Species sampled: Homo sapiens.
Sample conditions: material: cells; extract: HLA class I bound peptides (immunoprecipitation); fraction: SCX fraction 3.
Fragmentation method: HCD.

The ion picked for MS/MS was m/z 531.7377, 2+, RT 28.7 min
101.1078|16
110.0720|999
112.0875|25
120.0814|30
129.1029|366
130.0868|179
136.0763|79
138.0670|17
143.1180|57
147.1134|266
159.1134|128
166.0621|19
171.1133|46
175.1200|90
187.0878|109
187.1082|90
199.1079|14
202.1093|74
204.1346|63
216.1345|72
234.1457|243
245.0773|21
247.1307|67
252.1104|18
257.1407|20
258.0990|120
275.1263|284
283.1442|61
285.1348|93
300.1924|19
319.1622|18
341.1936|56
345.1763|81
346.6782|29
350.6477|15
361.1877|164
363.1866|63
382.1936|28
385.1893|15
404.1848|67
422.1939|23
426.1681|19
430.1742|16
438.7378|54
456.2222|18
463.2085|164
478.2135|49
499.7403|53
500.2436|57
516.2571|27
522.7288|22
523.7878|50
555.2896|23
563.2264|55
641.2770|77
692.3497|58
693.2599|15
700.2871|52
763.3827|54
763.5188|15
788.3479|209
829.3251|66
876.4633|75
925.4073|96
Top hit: HHFYDESK, 0.99
Elemental formula: C48H63N13O15
Precursor error: +3.9 ppm
Intensity explained: 68%
Bonds covered: 7 of 7
Organism: Homo sapiens
Measured neutral mass: 1061.461 Da
Peaks accounted for:
101.1078|16 = K immonium
110.0720|999 = H immonium
112.0875|25 = ?
120.0814|30 = F immonium
129.1029|366 = y1-H2O
130.0868|179 = y1-NH3
136.0763|79 = Y immonium
138.0670|17 = ?
143.1180|57 = ?
147.1134|266 = y1
159.1134|128 = ?
166.0621|19 = ?
171.1133|46 = ?
175.1200|90 = ?
187.0878|109 = ?
187.1082|90 = ?
199.1079|14 = ?
202.1093|74 = ?
204.1346|63 = ?
216.1345|72 = y2-H2O
234.1457|243 = y2
245.0773|21 = internal DE
247.1307|67 = a2
252.1104|18 = ?
257.1407|20 = internal HF-CO
258.0990|120 = ?
275.1263|284 = b2
283.1442|61 = ?
285.1348|93 = internal HF
300.1924|19 = ?
319.1622|18 = ?
341.1936|56 = ?
345.1763|81 = y3-H2O
346.6782|29 = ?
350.6477|15 = b5^2
361.1877|164 = ?
363.1866|63 = y3
382.1936|28 = ?
385.1893|15 = ?
404.1848|67 = b3-H2O
422.1939|23 = b3
426.1681|19 = internal FYD
430.1742|16 = ?
438.7378|54 = ?
456.2222|18 = ?
463.2085|164 = y7^2
478.2135|49 = y4
499.7403|53 = ?
500.2436|57 = ?
516.2571|27 = ?
522.7288|22 = precursor-H2O^2
523.7878|50 = ?
555.2896|23 = ?
563.2264|55 = internal HFYD
641.2770|77 = y5
692.3497|58 = ?
693.2599|15 = ?
700.2871|52 = b5
763.3827|54 = ?
763.5188|15 = ?
788.3479|209 = y6
829.3251|66 = b6
876.4633|75 = ?
925.4073|96 = y7